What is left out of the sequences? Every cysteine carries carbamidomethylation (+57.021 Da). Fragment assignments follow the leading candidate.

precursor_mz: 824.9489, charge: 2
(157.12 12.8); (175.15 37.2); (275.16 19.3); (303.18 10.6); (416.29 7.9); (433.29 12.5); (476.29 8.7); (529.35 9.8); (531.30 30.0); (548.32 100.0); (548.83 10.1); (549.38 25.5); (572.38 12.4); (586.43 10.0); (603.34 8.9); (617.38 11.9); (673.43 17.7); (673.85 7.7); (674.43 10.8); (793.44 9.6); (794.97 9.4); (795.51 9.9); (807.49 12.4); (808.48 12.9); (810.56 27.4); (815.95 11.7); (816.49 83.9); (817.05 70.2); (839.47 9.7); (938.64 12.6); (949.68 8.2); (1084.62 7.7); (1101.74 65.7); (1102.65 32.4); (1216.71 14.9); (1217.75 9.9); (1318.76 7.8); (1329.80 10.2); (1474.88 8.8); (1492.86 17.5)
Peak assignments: 175.15 -> y1, 529.35 -> y4, 586.43 -> y5, 673.43 -> y6, 810.56 -> y7, 938.64 -> y8, 1101.74 -> y9, 1216.71 -> y10, 1329.80 -> y11, 1492.86 -> y12, 433.29 -> b3, 548.32 -> b4, 839.47 -> b6, 617.38 -> b10 2+, 673.85 -> b11 2+, 1474.88 -> b12, 157.12 -> y1-H2O, 793.44 -> y7-NH3, 1084.62 -> y9-NH3, 531.30 -> b4-NH3, 1318.76 -> a11, 303.18 -> b2-NH3 or y2, 815.95 -> parent-H2O 2+, 1102.65 -> y9 iso1, 1217.75 -> y10 iso1
Putative IDs:
1) RYIDYKHSGLLQR: firm
Modified residues: none; Theoretical neutral mass: 1647.8845 Da; Bonds covered: 12 of 12; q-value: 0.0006

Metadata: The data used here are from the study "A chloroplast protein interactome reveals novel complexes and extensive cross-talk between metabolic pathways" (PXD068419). Sample from Chlamydomonas reinhardtii. Sample details: material: cells; genotype: expressing Venus-3xFLAG-tagged chloroplast protein; treatment: anti-FLAG affinity purification; medium: TP medium, air bubbling, 150 umol photons m-2 s-1 light; extract: FLAG pull-down eluate, in-gel tryptic digest. The proteins were cleaved with trypsin. The instrument used was Orbitrap Fusion Lumos. Fragments were measured at unit resolution, so match them within 0.5 m/z.